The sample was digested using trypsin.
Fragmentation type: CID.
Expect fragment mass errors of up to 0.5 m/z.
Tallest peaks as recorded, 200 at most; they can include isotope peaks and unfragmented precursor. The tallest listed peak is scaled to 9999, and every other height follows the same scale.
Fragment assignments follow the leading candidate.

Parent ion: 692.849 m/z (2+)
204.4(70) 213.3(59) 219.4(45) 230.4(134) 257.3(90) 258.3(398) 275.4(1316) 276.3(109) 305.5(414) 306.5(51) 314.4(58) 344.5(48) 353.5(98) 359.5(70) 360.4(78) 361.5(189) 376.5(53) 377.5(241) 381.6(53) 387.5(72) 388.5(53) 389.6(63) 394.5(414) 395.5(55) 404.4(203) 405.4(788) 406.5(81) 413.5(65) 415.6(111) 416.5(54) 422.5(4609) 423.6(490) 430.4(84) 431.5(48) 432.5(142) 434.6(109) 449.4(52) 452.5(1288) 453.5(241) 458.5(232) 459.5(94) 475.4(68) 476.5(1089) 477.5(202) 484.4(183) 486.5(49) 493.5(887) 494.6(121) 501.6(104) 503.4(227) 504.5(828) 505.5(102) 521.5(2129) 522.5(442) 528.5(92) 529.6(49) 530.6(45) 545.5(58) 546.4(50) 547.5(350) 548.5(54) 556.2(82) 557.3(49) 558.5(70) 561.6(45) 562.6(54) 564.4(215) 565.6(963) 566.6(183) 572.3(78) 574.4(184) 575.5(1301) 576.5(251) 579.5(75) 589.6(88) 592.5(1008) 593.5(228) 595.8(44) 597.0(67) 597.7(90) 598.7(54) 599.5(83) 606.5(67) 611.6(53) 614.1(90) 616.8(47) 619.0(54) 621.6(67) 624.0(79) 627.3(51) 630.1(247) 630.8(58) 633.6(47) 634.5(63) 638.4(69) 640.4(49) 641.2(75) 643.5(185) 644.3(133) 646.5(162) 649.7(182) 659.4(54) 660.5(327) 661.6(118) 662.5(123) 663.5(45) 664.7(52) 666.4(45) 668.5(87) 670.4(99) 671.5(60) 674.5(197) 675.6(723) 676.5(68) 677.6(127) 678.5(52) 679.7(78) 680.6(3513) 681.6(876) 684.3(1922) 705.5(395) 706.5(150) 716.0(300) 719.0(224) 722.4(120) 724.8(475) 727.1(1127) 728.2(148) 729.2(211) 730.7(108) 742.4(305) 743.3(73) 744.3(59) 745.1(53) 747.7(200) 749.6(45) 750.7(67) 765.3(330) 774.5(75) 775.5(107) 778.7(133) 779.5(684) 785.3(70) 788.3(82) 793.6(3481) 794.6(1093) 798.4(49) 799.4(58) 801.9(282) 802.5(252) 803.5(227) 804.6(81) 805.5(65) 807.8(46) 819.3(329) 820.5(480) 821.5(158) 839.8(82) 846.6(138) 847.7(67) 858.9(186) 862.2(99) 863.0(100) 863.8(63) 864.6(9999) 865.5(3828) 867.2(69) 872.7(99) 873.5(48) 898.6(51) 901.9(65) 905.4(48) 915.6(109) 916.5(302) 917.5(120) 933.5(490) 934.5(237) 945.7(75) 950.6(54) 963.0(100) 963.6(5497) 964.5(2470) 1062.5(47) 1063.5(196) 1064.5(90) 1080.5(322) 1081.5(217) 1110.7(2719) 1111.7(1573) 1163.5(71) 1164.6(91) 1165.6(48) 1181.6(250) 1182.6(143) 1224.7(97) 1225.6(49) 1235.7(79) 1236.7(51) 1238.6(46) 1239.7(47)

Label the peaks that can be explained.
- 305.5: y3
- 452.5: y4
- 565.6: y5
- 680.6: y6
- 793.6: y7
- 864.6: y8
- 963.6: y9
- 1110.7: y10
- 275.4: b2
- 422.5: b3
- 521.5: b4
- 592.5: b5
- 705.5: b6
- 820.5: b7
- 933.5: b8
- 1080.5: b9
- 1181.6: b10
- 258.3: b2-NH3
- 404.4: b3-H2O
- 405.4: b3-NH3
- 503.4: b4-H2O
- 504.5: b4-NH3
- 575.5: b5-NH3
- 802.5: b7-H2O
- 916.5: b8-NH3
- 394.5: a3
- 493.5: a4
- 564.4: a5
- 684.3: prec-H2O²⁺
- 406.5: b3-NH3 isotope
- 423.6: b3 isotope
- 453.5: y4 isotope
- 505.5: b4-NH3 isotope
- 522.5: b4 isotope
- 566.6: y5 isotope
- 576.5: b5-NH3 isotope
- 593.5: b5 isotope
- 681.6: y6 isotope
- 706.5: b6 isotope
- 794.6: y7 isotope
- 821.5: b7 isotope
- 865.5: y8 isotope
- 917.5: b8-NH3 isotope
- 934.5: b8 isotope
- 964.5: y9 isotope
- 1081.5: b9 isotope
- 1111.7: y10 isotope
- 1182.6: b10 isotope

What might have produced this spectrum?
C[Carbamidomethyl]NFVAIDIFTGK
Match probability: 0.99
Runners-up: none found